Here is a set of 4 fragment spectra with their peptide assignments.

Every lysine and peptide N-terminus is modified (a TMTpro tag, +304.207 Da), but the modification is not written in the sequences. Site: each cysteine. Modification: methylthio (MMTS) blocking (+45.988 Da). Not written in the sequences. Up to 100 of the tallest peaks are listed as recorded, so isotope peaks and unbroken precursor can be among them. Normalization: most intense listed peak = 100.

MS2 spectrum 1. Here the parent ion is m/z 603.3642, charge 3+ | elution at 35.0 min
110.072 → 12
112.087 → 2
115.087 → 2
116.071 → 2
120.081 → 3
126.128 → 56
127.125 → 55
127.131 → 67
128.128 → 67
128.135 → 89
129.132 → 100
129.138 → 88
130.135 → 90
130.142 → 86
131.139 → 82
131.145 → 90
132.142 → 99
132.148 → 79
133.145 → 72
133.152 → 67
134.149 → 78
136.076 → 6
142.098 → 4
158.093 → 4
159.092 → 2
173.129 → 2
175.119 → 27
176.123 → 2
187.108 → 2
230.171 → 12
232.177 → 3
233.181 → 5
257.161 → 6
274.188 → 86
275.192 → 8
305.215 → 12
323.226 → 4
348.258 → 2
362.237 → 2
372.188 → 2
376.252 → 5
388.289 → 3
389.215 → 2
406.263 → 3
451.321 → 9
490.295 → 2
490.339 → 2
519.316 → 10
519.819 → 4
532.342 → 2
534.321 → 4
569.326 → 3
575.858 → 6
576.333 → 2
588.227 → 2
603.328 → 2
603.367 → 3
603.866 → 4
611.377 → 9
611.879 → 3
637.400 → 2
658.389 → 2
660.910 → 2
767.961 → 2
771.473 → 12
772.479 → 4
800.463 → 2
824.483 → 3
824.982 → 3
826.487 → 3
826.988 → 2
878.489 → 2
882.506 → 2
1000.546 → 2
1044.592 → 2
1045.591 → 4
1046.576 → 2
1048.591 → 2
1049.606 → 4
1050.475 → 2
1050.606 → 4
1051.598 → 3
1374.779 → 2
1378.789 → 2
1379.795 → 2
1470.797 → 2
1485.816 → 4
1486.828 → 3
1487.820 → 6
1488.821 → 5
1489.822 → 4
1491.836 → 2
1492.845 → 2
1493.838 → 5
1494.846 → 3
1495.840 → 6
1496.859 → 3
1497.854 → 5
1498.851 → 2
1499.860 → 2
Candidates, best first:
1. AKNDLAVVDVR (99%)
Annotation: 112.087 (imm R-NH3), 126.128 (reporter), 127.125 (reporter), 127.131 (reporter), 128.128 (reporter), 128.135 (reporter), 129.132 (reporter), 129.138 (reporter), 130.135 (reporter), 130.142 (reporter), 131.139 (reporter), 131.145 (reporter), 132.142 (reporter), 132.148 (reporter), 133.145 (reporter), 133.152 (reporter), 134.149 (reporter), 158.093 (y1-NH3), 175.119 (y1), 176.123 (y1 iso1), 257.161 (y2-NH3), 274.188 (y2), 275.192 (y2 iso1), 305.215 (whole tag), 348.258 (a1), 372.188 (y3-NH3), 376.252 (b1), 389.215 (y3), 519.316 (b4^2), 519.819 (b4^2 iso1), 575.858 (b5^2), 603.367 (precursor^3), 611.377 (b6^2), 611.879 (b6^2 iso1), 658.389 (y6), 660.910 (b7^2), 767.961 (b9^2), 771.473 (y7), 772.479 (y7 iso1), 1000.546 (y9)

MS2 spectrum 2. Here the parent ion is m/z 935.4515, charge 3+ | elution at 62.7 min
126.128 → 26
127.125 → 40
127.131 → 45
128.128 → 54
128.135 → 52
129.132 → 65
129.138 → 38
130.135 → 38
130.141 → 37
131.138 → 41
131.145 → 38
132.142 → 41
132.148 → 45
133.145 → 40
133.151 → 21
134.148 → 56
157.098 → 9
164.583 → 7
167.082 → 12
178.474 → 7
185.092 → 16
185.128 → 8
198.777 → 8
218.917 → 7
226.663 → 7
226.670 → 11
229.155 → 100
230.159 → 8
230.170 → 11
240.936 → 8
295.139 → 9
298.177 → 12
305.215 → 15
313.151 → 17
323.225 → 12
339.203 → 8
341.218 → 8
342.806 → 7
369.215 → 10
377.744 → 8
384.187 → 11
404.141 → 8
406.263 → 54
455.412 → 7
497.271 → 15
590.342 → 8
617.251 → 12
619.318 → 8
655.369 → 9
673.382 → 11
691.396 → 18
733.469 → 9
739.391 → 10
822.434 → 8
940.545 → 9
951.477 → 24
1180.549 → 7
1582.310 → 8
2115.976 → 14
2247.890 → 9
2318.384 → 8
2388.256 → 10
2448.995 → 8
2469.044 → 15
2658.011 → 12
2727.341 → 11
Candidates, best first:
1. TPSTMENDSSNLDPSQAPSLAQPL (90%)
Annotation: 126.128 (reporter), 127.125 (reporter), 127.131 (reporter), 128.128 (reporter), 128.135 (reporter), 129.132 (reporter), 129.138 (reporter), 130.135 (reporter), 130.141 (reporter), 131.138 (reporter), 131.145 (reporter), 132.142 (reporter), 132.148 (reporter), 133.145 (reporter), 133.151 (reporter), 134.148 (reporter), 229.155 (y2), 230.159 (y2 iso1), 295.139 (int. PSQ-H2O), 298.177 (int. PSL), 305.215 (whole tag), 313.151 (int. PSQ), 339.203 (y3-H2O), 369.215 (int. APSL), 384.187 (int. PSQA), 404.141 (int. NDSS), 406.263 (b1), 497.271 (int. PSLAQ), 590.342 (b3), 673.382 (b4-H2O), 691.396 (b4), 822.434 (b5), 951.477 (b6), 1180.549 (b8)

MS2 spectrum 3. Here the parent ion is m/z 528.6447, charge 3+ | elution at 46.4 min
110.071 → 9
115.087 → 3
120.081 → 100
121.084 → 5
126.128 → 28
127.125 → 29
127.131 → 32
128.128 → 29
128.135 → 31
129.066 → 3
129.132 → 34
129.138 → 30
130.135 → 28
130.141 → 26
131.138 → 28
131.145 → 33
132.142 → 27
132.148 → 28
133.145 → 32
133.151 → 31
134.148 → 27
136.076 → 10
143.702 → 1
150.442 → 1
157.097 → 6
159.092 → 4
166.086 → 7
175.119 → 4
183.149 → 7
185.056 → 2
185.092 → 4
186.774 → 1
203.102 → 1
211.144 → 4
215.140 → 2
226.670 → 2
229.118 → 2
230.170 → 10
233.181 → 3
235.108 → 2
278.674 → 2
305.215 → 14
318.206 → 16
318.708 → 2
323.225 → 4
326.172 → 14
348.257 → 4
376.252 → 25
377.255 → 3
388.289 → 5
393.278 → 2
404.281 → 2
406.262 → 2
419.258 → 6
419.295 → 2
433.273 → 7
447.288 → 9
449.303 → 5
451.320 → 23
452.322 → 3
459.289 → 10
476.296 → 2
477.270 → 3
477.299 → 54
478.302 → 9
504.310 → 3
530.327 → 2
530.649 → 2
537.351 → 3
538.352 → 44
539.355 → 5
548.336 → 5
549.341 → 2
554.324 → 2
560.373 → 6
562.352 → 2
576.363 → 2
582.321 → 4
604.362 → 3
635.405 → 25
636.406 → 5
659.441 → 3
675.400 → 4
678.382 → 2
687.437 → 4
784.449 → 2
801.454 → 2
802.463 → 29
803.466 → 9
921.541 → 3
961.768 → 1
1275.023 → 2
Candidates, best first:
1. ATPLDFPSK (99%)
Annotation: 120.081 (imm F), 121.084 (imm F iso1), 126.128 (reporter), 127.125 (reporter), 127.131 (reporter), 128.128 (reporter), 128.135 (reporter), 129.132 (reporter), 129.138 (reporter), 130.135 (reporter), 130.141 (reporter), 131.138 (reporter), 131.145 (reporter), 132.142 (reporter), 132.148 (reporter), 133.145 (reporter), 133.151 (reporter), 134.148 (reporter), 157.097 (int. PS-CO), 183.149 (int. PL-CO), 185.092 (int. PS), 211.144 (int. PL), 229.118 (int. LD), 305.215 (whole tag), 318.206 (y3^2), 318.708 (y3^2 iso1), 326.172 (int. PLD), 348.257 (a1), 376.252 (b1), 377.255 (b1 iso1), 449.303 (a2), 451.320 (y1), 452.322 (y1 iso1), 459.289 (b2-H2O), 477.299 (b2), 478.302 (b2 iso1), 538.352 (y2), 539.355 (y2 iso1), 554.324 (y7^2), 635.405 (y3), 636.406 (y3 iso1), 659.441 (a4), 687.437 (b4), 784.449 (b5-H2O), 802.463 (b5), 803.466 (b5 iso1)

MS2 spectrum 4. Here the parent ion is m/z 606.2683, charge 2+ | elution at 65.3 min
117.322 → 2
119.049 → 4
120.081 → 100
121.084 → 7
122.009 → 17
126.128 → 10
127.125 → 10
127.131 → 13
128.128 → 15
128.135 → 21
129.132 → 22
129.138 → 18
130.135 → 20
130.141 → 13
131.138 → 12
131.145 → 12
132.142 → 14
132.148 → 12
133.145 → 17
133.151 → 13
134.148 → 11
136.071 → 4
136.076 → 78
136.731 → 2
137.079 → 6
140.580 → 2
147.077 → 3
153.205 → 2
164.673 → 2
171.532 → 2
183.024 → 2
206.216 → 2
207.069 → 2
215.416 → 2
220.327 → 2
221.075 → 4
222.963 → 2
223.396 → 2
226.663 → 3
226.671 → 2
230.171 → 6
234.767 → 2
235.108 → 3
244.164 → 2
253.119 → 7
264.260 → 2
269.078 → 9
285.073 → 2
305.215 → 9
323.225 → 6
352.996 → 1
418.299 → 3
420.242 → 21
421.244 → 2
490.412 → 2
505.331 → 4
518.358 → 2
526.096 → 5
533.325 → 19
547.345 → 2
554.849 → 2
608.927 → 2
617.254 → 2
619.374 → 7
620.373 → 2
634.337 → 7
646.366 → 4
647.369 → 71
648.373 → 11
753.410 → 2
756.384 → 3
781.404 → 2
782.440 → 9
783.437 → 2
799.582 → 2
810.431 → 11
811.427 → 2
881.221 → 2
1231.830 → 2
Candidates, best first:
1. DLNYCFS (90%)
Annotation: 120.081 (imm F), 121.084 (imm F iso1), 126.128 (reporter), 127.125 (reporter), 127.131 (reporter), 128.128 (reporter), 128.135 (reporter), 129.132 (reporter), 129.138 (reporter), 130.135 (reporter), 130.141 (reporter), 131.138 (reporter), 131.145 (reporter), 132.142 (reporter), 132.148 (reporter), 133.145 (reporter), 133.151 (reporter), 134.148 (reporter), 136.076 (imm Y), 137.079 (imm Y iso1), 235.108 (y2-H2O), 253.119 (y2), 305.215 (whole tag), 420.242 (b1), 421.244 (b1 iso1), 505.331 (a2), 533.325 (b2), 619.374 (a3), 620.373 (a3 iso1), 647.369 (b3), 648.373 (b3 iso1), 782.440 (a4), 783.437 (a4 iso1), 810.431 (b4), 811.427 (b4 iso1)

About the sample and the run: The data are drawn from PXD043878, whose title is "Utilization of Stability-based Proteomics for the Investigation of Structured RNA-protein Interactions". In terms of species, the sample is from Homo sapiens. Sample conditions: strain: LNCaP; material: nuclear lysate. The digest was prepared with trypsin. The peptide ions were fragmented by HCD; the mass spectrometer was Orbitrap Exploris 480.